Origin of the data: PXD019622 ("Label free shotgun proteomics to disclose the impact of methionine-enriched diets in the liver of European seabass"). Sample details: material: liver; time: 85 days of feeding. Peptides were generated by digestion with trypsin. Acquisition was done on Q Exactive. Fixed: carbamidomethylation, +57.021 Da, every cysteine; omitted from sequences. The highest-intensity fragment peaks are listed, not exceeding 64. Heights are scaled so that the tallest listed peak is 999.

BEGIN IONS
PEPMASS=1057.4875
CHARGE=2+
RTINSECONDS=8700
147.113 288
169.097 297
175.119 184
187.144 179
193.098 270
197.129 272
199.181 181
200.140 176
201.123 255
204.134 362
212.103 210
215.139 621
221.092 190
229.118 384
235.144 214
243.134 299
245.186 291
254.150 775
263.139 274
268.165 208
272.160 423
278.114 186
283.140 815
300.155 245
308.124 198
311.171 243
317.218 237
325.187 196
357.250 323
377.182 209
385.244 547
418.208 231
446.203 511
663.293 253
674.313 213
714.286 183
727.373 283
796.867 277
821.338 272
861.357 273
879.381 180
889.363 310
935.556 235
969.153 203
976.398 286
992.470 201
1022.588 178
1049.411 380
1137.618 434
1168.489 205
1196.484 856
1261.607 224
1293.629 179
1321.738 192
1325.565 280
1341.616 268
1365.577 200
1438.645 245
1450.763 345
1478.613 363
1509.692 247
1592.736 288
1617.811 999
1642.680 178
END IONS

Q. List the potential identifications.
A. GYSPDGHFGMFPANYVELI
Certainty: almost certain
Also possible: none in contention

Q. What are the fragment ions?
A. y2 (245.19), b2 (221.09), b3 (308.12), b7 (714.29), b8 (861.36), b10 (1049.41), b11 (1196.48), b14 (1478.61), b15++ (821.34), a2 (193.10), a11 (1168.49)

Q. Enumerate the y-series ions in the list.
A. y2.

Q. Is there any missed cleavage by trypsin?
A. Zero.

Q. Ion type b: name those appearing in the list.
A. b2, b3, b7, b8, b10, b11, b14 and b15.